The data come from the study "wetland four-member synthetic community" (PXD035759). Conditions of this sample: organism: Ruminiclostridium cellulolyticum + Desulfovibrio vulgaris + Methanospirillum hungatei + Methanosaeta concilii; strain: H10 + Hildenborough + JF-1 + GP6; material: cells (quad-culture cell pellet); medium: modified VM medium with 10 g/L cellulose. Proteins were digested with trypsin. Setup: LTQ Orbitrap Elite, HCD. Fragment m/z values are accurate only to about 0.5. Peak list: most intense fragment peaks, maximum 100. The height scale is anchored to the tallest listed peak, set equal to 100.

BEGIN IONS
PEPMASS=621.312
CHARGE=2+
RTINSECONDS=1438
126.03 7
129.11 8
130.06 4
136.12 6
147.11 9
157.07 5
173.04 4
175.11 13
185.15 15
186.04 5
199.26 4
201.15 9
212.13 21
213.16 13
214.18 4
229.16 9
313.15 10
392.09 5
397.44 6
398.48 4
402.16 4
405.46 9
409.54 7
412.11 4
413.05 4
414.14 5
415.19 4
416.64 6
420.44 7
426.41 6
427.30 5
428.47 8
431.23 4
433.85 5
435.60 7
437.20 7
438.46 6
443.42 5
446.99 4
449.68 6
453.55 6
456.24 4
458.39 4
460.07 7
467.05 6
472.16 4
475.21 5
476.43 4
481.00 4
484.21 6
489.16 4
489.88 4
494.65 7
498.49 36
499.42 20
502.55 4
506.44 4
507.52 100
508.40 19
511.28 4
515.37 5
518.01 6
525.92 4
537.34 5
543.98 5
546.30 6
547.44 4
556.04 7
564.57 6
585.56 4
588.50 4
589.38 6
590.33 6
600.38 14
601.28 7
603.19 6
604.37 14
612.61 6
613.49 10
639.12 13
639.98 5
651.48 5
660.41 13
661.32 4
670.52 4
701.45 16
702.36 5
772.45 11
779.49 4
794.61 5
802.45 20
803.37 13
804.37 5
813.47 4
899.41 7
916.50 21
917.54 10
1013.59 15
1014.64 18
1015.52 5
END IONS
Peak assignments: 175.11 [y1 +R] | 437.20 [y3 +YV] | 600.38 [y4 +Y] | 701.45 [y5 +T] | 802.45 [y6 +T] | 916.50 [y7 +N] | 1013.59 [y8 +P] | 507.52 [y8++] | 229.16 [b2 +LD] | 498.49 [y8-H2O++] | 201.15 [a2] | 136.12 [imm(Y)] | 702.36 [y5 isotope] | 803.37 [y6 isotope] | 917.54 [y7 isotope]
Candidates, best first:
#1 LDPNTTYYVR, 99%
Chemical formula: C56H84N14O18
Calculated monoisotopic mass: 1240.6088 Da
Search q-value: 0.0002
Source protein: Uncharacterized protein (Ccel_1475, B8I203)
Residues: 115-124
Protein's organism: Ruminiclostridium cellulolyticum
Neutral mass: 1240.609 Da
Stretches of unproven order: L1-D2, Y8-V9